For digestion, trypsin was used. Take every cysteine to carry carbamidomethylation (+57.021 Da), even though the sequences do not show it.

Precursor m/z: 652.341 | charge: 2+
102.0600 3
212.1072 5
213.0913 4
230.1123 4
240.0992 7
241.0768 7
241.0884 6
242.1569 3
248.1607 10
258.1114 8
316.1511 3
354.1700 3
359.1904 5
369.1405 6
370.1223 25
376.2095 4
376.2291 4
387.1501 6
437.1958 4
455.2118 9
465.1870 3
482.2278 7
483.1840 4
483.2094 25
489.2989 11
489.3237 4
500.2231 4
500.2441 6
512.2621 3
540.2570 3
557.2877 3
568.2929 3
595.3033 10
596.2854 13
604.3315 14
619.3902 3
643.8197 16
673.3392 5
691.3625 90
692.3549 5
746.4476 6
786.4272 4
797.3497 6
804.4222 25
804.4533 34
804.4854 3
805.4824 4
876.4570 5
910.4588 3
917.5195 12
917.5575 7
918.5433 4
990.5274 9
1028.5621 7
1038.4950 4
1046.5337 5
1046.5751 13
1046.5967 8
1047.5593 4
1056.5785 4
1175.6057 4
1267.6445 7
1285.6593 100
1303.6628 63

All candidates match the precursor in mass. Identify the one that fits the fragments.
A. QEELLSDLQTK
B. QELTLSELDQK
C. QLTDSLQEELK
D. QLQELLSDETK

Choose A, QEELLSDLQTK.

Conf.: 0.99
Assignments: {"y2": 248.1607, "y4": 489.2989, "y5": 604.3315, "y6": 691.3625, "y7": 804.4533, "y8": 917.5195, "y9": 1046.5751, "y10": 1175.6057, "b2": 258.1114, "b3": 387.1501, "b4": 500.2441, "y3-17": 359.1904, "y6-18": 673.3392, "y7-18": 786.4272, "y9-18": 1028.5621, "b2-18": 240.0992, "b3-18": 369.1405, "b3-17": 370.1223, "b4-18": 482.2278, "b4-17": 483.2094, "b5-18": 595.3033, "b5-17": 596.2854, "b8-18": 910.4588, "b9-18": 1038.4950, "a2": 230.1123, "parent-17^2": 643.8197, "LSD internal": 316.1511}